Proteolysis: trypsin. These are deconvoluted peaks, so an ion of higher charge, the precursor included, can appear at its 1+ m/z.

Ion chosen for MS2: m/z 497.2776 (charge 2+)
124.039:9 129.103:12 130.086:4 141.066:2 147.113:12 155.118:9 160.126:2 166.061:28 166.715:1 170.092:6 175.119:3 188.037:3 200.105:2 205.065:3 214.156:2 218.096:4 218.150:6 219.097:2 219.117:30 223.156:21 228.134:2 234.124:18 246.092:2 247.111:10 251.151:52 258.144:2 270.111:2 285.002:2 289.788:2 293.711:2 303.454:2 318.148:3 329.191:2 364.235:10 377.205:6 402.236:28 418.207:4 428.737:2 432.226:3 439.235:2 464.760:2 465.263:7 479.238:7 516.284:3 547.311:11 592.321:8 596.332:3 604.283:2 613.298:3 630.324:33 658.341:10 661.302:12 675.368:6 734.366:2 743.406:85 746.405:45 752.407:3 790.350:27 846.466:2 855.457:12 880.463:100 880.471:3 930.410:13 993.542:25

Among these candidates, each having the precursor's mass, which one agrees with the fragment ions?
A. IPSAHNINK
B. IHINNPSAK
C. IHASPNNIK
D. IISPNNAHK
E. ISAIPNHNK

Choose B, IHINNPSAK.

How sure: 99%
Labelled peaks:
129.103  y1-H2O
130.086  y1-NH3
147.113  y1
218.150  y2
223.156  a2
228.134  int(IN)
251.151  b2
364.235  b3
402.236  y4
432.226  y8-NH3++
479.238  int(HINN)
516.284  y5
592.321  b5
613.298  y6-NH3
630.324  y6
743.406  y7
880.463  y8